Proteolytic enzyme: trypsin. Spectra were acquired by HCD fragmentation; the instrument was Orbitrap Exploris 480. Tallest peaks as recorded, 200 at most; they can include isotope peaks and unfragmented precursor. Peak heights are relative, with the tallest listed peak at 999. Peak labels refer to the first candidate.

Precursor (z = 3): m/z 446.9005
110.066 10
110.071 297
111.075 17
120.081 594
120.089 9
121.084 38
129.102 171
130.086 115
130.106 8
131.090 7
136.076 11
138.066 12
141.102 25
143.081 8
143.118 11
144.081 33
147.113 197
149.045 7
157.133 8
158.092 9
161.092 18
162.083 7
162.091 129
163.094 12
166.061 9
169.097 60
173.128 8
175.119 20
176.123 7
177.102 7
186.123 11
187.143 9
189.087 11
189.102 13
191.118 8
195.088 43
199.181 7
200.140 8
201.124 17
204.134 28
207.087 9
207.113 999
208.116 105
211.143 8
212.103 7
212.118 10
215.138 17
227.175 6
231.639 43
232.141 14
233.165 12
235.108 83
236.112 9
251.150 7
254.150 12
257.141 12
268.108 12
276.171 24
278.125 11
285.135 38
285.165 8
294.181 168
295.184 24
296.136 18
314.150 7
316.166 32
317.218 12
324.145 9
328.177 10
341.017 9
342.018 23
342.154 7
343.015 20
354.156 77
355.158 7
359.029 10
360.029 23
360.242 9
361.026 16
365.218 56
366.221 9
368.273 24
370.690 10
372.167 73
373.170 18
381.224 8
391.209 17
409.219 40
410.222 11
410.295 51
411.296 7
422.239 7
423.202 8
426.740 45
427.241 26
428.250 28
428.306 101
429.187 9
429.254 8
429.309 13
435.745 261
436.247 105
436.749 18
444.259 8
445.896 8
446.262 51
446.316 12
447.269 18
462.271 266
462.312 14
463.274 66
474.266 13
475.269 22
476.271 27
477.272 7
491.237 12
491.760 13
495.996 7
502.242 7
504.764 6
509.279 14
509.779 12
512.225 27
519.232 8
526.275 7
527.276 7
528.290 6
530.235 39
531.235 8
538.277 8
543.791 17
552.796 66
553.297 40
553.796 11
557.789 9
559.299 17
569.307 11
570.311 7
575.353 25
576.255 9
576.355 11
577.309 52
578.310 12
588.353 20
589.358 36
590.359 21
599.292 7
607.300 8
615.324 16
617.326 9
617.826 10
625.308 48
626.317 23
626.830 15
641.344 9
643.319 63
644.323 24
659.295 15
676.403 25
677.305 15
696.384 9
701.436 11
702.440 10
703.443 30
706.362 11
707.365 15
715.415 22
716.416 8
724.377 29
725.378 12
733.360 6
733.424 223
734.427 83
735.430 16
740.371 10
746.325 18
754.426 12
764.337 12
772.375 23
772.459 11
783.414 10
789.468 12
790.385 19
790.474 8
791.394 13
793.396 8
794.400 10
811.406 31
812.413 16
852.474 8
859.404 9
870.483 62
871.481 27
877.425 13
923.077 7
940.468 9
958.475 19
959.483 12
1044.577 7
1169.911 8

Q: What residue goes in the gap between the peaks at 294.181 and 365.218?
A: That is a gap of 71.037, so it matches alanine (A) (residue mass 71.037).

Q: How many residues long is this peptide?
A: 12 amino acid residues.

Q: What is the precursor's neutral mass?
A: Using (m/z − 1.00728) × 3, the mass is 1337.680 Da.

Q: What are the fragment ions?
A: 110.07 imm H, 111.08 imm H isotope, 120.08 imm F, 121.08 imm F isotope, 129.10 y1-H2O, 130.09 y1-NH3, 130.11 y1-H2O isotope, 131.09 y1-NH3 isotope, 141.10 int. PA-CO, 147.11 y1, 169.10 int. PA, 187.14 int. TL-CO, 195.09 int. HG, 207.11 a2, 208.12 a2 isotope, 211.14 int. LP, 215.14 int. TL, 231.64 y4++, 232.14 y4++ isotope, 235.11 b2, 236.11 b2 isotope, 257.14 int. FH-CO, 276.17 y2-H2O, 278.13 int. HGT-H2O, 285.14 int. FH, 294.18 y2, 295.18 y2 isotope, 296.14 int. HGT, 316.17 int. PAF, 342.15 int. FHG, 354.16 int. SFH-H2O, 355.16 int. SFH-H2O isotope, 365.22 y3, 366.22 y3 isotope, 372.17 int. SFH, 373.17 int. SFH isotope, 409.22 int. HGTL, 410.22 int. HGTL isotope, 426.74 y8-H2O++, 427.24 y8-H2O++ isotope, 429.19 int. SFHG, 435.75 y8++, 436.25 y8++ isotope, 436.75 y8++ 2nd isotope, 444.26 y4-H2O, 462.27 y4, 463.27 y4 isotope, 509.28 y9++, 509.78 y9++ isotope, 519.23 int. FSFH, 543.79 y10-H2O++, 552.80 y10++, 553.30 y10++ isotope, 553.80 y10++ 2nd isotope, 575.35 y5, 576.36 y5 isotope, 617.33 y11-H2O++, 617.83 y11-H2O++ isotope, 676.40 y6, 715.42 y7-H2O, 716.42 y7-H2O isotope, 733.42 y7, 734.43 y7 isotope, 735.43 y7 2nd isotope, 746.33 b7-H2O, 764.34 b7, 852.47 y8-H2O, 859.40 b8-H2O, 870.48 y8, 871.48 y8 isotope, 877.43 b8

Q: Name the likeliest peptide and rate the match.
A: SFSFHGTLPAFK
Confidence: 99%
Also possible: none in contention